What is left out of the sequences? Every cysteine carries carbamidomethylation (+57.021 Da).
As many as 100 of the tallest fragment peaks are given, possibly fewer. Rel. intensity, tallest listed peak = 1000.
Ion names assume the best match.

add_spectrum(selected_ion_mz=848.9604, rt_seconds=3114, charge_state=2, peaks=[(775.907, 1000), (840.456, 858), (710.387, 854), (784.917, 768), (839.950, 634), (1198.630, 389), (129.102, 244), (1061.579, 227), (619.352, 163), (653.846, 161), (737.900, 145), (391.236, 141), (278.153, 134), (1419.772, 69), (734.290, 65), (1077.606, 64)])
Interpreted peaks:
278.153 → y2+
391.236 → y3+
1061.579 → y9+
1198.630 → y10+
784.917 → y13++
653.846 → b11++
1419.772 → b12+
710.387 → b12++
775.907 → b13++
129.102 → y1-H2O+
839.950 → precursor-H2O++
840.456 → precursor-H2O++ iso1
ID: KQLEHGQRVTELMK
Estimated confidence: fairly high
Alternative assignments: -
PTMs: none
Chemical formula: C72H125N23O22S
Precursor mass error: -1.6 ppm
Share of listed intensity explained: 93%
Cleavages seen: 6 of 13
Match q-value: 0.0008
Protein match: ATP synthase subunit alpha (atpA, Q88BX2)
Location: 420-433
Species: Pseudomonas putida

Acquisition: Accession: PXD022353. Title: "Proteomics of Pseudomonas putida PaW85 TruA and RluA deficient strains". Biological source: Pseudomonas putida KT2440. Sample conditions: strain: PaW85 (KT2440 isogenic); material: whole cells; genotype: wild type; medium: M9 glucose + casamino acids; time: mid-log phase. Proteolytic enzyme: trypsin. Data acquired on LTQ Orbitrap XL.